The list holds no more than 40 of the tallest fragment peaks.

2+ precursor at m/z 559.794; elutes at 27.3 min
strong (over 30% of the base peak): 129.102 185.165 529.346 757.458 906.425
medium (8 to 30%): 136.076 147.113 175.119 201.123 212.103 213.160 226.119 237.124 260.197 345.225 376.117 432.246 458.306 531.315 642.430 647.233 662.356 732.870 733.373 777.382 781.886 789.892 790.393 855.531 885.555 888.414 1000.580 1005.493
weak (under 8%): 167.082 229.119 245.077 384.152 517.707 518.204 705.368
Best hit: LVEDMVGDIK [99%]
Chemical formula: C48H83N11O17S
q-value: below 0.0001
From protein: ATP synthase subunit b (atpF, F0RHV3)
Position in protein: 155-164
Organism: Cellulophaga lytica
Observed mass: 1117.573 Da
Stretches of unproven order: G7-D8
Ions assigned: 129.102 (y1-H2O), 147.113 (y1), 185.165 (a2), 201.123 (internal VE-CO), 213.160 (b2), 229.119 (internal VE), 245.077 (internal ED), 260.197 (y2), 376.117 (internal EDM), 432.246 (y4), 531.315 (y5), 662.356 (y6), 777.382 (y7), 888.414 (y8-H2O), 906.425 (y8), 1005.493 (y9)

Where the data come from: Organisms in this study: Cellulophaga lytica and Pseudosulfitobacter pseudonitzschiae. Conditions of this sample: material: cells from agar colonies; medium: RMAR agar (1.2% agar). The proteins underwent trypsin digestion. Which instrument and fragmentation? Orbitrap Exploris 480 and HCD.